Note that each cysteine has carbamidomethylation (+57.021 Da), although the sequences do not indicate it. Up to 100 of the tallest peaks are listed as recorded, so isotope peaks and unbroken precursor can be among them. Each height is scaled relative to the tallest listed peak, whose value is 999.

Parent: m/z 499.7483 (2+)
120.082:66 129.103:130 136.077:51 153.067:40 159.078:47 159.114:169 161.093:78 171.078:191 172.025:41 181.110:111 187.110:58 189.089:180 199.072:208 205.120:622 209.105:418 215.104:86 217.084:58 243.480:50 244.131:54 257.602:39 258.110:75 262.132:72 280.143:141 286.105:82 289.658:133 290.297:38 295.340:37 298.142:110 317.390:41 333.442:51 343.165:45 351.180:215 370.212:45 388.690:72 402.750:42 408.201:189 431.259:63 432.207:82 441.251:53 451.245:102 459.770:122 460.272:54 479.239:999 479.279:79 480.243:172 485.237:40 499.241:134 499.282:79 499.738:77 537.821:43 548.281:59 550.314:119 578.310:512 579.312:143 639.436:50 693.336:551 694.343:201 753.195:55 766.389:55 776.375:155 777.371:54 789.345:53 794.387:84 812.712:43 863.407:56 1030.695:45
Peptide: HAAAGAVDTSV (0.99)
Formula: C41H67N13O16 | Calculated monoisotopic mass: 997.4829 Da | Matched intensity: 73% | Organism: Trichoplusia ni | Residues whose order the peaks leave open: H1-A2, S10-V11
Explained peaks: 161.093 (internal TS-CO), 171.078 (internal TS-H2O), 181.110 (a(2)), 187.110 (y(2)-H2O), 189.089 (internal TS), 199.072 (internal DT-H2O), 205.120 (y(2)), 209.105 (b(2)), 215.104 (internal VD), 217.084 (internal DT), 262.132 (b(3)-H2O), 280.143 (b(3)), 289.658 (b(7)++), 343.165 (internal GAVD), 351.180 (b(4)), 388.690 (b(9)-H2O++), 408.201 (b(5)), 432.207 (b(10)-H2O++), 451.245 (a(6)), 479.239 (b(6)), 480.243 (b(6) isotope), 550.314 (a(7)), 578.310 (b(7)), 579.312 (b(7) isotope), 693.336 (b(8)), 694.343 (b(8) isotope), 766.389 (a(9)), 776.375 (b(9)-H2O), 777.371 (b(9)-H2O isotope), 794.387 (b(9)), 863.407 (b(10)-H2O)

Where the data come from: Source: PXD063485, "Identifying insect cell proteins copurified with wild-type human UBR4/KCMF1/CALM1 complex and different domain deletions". The sample comes from Trichoplusia ni. The sample: strain: High Five cells; material: purified recombinant human UBR4/KCMF1/CALM1 complex with copurified insect proteins; extract: HisTrap affinity and size-exclusion purification. Digestion enzyme: trypsin. Precursors were fragmented using HCD; instrument: Orbitrap Exploris 480.